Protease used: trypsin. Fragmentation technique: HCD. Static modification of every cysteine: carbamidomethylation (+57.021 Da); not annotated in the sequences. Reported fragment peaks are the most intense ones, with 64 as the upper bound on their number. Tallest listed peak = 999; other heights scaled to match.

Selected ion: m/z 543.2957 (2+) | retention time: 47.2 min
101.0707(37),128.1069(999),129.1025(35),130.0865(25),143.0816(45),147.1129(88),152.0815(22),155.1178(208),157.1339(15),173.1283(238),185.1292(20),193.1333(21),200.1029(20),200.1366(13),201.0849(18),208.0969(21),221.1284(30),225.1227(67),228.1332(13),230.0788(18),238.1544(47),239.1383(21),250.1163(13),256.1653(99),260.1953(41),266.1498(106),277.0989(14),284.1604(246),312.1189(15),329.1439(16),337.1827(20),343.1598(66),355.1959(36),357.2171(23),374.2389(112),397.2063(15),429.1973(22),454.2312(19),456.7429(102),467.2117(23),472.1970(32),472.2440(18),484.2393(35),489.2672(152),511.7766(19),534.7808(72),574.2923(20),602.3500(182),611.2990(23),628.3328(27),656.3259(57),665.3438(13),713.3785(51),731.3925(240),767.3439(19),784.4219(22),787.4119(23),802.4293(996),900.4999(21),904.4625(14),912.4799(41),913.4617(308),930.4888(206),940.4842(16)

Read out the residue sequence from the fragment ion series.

Taking the precursor at m/z 543.2957 with its charge of 2+, we get a neutral mass of 1084.577 Da.

y series, read from the C-terminus, beginning at water plus a proton (19.018):
y1 147.1129: +128.0951 = K
y2 260.1953: +113.0824 = L/I
y3 374.2389: +114.0436 = N
y4 489.2672: +115.0283 = D
y5 602.3500: +113.0828 = L/I
y6 731.3925: +129.0425 = E
y7 802.4293: +71.0368 = A
y8 930.4888: +128.0595 = Q
Interval from the last y ion to the full peptide (MH+): 155.10 = L/I with the terminal +42.01

b series, N-terminal end first, starting from the mass of a proton (1.007):
b 284.1604: +283.1531 = an unassigned stretch
b 355.1959: +71.0355 = A
b 484.2393: +129.0434 = E

Spectrum assigned to [Acetyl]-LQAEIDNIK (calc. 1084.576 Da). Note that the steps do not separate L from I.

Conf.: 0.99
Ions assigned: 147.1129 y1; 260.1953 y2; 374.2389 y3; 489.2672 y4; 602.3500 y5; 731.3925 y6; 802.4293 y7; 930.4888 y8; 284.1604 b2; 355.1959 b3; 484.2393 b4; 129.1025 y1-18; 130.0865 y1-17; 357.2171 y3-17; 472.2440 y4-17; 713.3785 y6-18; 784.4219 y7-18; 912.4799 y8-18; 913.4617 y8-17; 456.7429 y8-18^2+; 266.1498 b2-18; 337.1827 b3-18; 467.2117 b4-17; 128.1069 a1; 256.1653 a2; 534.7808 precursor-17^2+; 200.1029 internal-QA; 201.0849 internal-AE; 228.1332 internal-NI; 230.0788 internal-DN; 329.1439 internal-QAE; 343.1598 internal-IDN; 429.1973 internal-AEID; 101.0707 imm Q